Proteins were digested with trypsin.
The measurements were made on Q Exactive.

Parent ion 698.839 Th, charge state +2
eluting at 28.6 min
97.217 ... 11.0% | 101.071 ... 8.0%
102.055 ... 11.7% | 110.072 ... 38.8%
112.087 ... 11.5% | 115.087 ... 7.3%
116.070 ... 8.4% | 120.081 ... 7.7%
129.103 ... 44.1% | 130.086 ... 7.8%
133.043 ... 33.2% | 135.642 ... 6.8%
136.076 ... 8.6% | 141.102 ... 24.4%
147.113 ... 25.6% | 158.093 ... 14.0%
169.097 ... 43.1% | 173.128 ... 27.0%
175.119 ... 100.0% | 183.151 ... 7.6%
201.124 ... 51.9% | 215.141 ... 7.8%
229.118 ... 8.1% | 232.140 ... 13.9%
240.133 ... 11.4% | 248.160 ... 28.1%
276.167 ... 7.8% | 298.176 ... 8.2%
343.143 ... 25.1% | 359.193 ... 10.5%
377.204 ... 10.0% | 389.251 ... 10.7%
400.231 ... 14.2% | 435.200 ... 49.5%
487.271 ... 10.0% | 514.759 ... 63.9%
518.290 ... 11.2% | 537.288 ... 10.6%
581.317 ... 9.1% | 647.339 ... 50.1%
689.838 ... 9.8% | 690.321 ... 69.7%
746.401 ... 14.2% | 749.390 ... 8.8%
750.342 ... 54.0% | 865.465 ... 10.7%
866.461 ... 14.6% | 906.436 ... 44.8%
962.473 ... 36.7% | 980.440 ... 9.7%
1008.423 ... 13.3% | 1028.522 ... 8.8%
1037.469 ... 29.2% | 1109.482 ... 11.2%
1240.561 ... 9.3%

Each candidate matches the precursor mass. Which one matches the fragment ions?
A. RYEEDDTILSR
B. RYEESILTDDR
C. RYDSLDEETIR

Which one? C, RYDSLDEETIR. Count of matched b and y ions: 2 for A, 2 for B and 10 for C.

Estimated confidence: confident, 99%
Assigned peaks: y1 175.119, prec-NH3(2+) 690.321, b6 750.342, y5 647.339, b3 435.200, y8 962.473, y1-NH3 158.093, b8 1008.423, immonium E 102.055, immonium R-NH3 112.087, y4 518.290, b9 1109.482, y3 389.251, prec-H2O(2+) 689.838, y10 1240.561, immonium Y 136.076